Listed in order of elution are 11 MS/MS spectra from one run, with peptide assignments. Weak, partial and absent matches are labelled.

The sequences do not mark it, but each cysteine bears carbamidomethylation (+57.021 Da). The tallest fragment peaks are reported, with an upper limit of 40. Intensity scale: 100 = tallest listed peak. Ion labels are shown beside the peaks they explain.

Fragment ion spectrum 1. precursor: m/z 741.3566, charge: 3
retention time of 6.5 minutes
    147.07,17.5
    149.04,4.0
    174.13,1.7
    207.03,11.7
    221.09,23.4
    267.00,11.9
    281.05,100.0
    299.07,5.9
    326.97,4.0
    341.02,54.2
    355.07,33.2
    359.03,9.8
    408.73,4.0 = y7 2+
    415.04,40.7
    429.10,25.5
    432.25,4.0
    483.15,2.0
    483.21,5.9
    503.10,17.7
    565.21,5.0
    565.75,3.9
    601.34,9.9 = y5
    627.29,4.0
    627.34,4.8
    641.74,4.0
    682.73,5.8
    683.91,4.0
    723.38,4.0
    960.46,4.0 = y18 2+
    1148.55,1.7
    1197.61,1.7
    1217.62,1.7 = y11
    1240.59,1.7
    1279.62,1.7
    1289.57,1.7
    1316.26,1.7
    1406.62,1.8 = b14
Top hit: KSSINESDSGNDATSKPLSER
Confidence: 60%

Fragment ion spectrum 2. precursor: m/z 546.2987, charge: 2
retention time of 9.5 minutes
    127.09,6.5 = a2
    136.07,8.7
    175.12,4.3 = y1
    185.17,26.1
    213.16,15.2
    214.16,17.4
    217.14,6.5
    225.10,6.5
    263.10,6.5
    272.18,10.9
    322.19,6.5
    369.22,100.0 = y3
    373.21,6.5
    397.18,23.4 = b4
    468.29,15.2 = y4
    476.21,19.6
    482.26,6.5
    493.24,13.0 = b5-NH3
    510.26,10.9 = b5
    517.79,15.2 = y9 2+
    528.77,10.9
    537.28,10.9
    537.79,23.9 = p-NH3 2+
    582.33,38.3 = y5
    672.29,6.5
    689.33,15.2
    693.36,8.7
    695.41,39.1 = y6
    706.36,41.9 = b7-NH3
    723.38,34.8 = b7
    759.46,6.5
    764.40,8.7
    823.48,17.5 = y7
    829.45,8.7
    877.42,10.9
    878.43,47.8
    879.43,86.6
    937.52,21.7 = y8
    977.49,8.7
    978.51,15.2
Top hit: GPNQINVPPR
Confidence: 99%

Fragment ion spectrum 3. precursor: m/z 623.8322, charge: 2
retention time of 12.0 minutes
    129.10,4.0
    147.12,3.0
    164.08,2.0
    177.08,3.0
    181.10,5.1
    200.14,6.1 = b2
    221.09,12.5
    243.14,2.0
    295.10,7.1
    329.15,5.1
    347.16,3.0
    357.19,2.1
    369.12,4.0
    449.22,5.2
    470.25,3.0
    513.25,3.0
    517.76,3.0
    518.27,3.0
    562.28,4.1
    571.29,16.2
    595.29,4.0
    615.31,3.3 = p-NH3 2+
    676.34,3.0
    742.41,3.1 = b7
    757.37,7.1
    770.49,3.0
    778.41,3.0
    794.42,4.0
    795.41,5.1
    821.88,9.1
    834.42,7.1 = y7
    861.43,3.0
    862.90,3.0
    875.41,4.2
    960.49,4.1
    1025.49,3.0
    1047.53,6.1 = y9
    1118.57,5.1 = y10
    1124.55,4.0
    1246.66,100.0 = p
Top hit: KANVTLDVCAR
Confidence: 90%

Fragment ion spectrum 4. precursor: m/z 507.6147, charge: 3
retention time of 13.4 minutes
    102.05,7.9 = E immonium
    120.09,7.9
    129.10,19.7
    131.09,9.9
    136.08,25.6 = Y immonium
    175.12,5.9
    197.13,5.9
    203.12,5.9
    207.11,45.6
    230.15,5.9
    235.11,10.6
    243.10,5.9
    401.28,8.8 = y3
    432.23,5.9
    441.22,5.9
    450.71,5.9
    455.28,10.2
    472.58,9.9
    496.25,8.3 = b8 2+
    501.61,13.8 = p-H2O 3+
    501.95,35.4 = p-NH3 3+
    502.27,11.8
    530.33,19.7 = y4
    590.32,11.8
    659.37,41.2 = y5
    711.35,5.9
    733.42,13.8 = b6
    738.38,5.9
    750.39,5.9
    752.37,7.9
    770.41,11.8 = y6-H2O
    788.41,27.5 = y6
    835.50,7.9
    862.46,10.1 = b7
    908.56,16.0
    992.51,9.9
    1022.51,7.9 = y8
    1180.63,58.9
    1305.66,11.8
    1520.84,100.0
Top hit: KIKEAYEEEILR
Confidence: 90%

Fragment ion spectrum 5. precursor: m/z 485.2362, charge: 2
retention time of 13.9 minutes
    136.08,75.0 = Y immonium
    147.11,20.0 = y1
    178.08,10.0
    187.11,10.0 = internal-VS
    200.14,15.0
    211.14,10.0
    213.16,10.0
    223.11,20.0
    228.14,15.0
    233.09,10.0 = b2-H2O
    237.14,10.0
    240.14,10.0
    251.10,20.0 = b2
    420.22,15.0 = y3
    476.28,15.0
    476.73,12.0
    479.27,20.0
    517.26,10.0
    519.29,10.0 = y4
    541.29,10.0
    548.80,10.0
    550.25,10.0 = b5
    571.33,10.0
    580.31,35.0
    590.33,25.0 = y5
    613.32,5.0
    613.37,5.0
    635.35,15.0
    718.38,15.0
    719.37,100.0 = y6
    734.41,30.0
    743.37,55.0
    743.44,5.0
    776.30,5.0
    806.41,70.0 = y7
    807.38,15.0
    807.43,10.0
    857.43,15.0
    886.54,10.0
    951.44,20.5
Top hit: YSEAVSWK
Confidence: 99%

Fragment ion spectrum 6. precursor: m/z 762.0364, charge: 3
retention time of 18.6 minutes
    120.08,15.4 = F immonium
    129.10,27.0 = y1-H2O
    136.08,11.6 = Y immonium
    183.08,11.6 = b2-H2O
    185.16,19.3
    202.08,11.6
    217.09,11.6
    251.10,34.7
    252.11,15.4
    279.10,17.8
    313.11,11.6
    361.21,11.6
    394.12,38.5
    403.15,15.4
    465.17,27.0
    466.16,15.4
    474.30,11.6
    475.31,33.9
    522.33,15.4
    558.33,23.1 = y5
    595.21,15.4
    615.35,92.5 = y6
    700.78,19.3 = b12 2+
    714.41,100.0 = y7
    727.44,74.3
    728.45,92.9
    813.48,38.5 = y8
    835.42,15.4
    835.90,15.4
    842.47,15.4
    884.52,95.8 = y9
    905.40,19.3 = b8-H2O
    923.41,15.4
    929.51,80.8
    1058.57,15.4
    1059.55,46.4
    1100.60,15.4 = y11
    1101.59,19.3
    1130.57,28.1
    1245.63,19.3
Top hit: EAYKQGDMFNSEAVVGPQVSK
Confidence: 90%

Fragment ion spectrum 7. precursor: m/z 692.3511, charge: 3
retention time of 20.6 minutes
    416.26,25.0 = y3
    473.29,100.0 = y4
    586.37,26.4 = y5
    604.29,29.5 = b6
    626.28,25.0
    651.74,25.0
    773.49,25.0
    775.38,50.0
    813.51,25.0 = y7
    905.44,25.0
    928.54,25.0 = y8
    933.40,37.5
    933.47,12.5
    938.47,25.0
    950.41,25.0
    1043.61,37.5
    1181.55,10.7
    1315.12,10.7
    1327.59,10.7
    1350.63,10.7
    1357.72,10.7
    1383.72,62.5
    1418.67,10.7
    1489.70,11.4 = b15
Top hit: SKSSVDGNSAVDDNLLGQIR
Confidence: 90%

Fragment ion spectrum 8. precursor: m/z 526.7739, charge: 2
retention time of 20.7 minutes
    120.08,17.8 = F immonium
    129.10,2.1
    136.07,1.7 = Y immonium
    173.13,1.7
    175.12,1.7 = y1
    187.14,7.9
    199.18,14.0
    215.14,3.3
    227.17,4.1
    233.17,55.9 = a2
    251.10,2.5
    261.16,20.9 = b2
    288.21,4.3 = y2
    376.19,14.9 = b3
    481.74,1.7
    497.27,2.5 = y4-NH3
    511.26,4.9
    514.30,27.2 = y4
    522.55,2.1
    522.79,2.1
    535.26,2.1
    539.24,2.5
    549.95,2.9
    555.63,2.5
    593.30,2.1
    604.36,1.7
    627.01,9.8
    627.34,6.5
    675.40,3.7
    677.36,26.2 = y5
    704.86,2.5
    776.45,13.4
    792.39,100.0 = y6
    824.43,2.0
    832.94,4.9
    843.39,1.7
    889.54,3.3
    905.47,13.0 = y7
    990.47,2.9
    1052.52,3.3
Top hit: FIDYPEIR
Confidence: 99%

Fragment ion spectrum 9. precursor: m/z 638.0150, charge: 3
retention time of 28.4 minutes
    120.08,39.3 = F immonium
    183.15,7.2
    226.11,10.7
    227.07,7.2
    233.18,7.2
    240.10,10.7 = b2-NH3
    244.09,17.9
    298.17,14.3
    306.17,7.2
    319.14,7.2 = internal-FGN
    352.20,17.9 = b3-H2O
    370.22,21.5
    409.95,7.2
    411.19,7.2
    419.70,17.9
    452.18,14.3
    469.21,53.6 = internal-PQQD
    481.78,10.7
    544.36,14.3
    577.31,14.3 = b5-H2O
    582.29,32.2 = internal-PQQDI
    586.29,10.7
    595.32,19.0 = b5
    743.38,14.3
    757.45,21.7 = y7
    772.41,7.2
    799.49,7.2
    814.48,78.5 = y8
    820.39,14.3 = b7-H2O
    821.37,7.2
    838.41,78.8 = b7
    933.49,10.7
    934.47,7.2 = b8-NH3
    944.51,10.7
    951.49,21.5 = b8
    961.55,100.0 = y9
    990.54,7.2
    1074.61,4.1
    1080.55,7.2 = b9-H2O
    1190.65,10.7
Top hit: QQLPQQDIFGNVNAIVK
Confidence: 80%
Other possibilities: QQLPQQDIFGNINAVVK (confidence 10%)
Different peptides fit this precursor.

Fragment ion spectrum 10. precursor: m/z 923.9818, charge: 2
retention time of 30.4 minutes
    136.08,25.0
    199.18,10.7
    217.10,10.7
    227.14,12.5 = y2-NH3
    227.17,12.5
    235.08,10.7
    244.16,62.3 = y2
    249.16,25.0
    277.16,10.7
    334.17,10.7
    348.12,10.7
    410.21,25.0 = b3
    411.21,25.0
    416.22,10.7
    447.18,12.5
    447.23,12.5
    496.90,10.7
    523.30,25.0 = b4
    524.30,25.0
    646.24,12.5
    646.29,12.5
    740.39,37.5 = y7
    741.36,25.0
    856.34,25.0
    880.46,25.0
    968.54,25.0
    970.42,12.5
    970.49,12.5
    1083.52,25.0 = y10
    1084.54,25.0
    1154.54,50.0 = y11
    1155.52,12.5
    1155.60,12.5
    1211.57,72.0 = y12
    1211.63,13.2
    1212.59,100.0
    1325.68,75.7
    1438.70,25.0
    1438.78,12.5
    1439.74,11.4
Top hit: FVYLLGADEVNPGDIPK
Confidence: 90%

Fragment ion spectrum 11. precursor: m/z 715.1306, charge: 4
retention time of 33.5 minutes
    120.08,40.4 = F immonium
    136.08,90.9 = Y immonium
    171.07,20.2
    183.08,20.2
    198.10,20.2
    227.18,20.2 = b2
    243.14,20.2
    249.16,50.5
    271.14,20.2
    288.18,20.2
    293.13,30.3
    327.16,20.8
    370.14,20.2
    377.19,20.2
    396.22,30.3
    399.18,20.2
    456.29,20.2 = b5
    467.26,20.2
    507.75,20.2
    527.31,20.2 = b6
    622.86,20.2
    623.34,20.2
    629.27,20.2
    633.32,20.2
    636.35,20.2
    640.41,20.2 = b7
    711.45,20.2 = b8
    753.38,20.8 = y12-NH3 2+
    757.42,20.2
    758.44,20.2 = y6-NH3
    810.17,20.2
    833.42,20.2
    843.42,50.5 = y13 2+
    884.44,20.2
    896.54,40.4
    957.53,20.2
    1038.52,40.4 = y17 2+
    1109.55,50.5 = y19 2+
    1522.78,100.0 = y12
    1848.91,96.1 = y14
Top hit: ILATGAIAAGGLYYYDQNVQPIFSRR
Confidence: 90%

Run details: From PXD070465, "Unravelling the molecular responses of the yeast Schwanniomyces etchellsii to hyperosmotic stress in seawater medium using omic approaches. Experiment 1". Experimental condition: organism: Schwanniomyces etchellsii; strain: CECT 11406; material: yeast cells. Cleaved with trypsin. Analysis was carried out on TripleTOF 6600+.